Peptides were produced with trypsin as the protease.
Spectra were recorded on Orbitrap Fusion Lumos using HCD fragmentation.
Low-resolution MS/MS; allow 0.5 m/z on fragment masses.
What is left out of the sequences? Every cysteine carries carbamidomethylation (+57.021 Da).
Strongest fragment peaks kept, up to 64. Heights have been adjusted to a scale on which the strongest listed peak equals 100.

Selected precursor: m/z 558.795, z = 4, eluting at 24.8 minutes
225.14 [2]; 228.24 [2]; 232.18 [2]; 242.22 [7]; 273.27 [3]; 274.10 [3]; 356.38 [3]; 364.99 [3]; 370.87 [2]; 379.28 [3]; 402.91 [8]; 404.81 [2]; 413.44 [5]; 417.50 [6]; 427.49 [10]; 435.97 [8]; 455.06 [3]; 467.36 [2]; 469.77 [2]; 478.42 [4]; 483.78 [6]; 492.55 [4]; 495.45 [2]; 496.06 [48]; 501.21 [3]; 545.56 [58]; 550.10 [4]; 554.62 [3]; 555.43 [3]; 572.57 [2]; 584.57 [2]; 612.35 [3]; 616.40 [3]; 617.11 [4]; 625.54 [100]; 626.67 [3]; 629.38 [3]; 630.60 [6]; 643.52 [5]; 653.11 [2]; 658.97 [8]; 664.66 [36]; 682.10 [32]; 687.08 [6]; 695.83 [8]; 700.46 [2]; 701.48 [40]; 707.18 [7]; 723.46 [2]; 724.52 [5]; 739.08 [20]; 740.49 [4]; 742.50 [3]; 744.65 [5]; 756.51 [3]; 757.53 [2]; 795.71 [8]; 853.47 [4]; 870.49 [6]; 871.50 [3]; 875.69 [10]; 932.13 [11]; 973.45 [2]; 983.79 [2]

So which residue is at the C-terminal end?
Arginine [R].

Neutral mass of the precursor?
Neutral mass: 2231.151 Da; formula: (m/z − 1.00728) × 4.

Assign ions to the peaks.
{"b2+": 242.22, "y7++": 402.91, "y9++": 496.06, "y4+ or y10++": 545.56, "y11++": 625.54, "y17+++": 664.66, "y12++": 682.10, "y13++": 739.08, "b6+": 756.51, "b6+ isotope": 757.53, "y14++": 795.71, "b7+": 870.49, "b7+ isotope": 871.50, "y15++": 875.69, "y16++": 932.13, "b8+": 983.79}

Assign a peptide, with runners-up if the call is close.
IQKLCLNICVGESGDRLTR (0.99)

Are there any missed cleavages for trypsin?
The peptide has 2, after K3 and R16.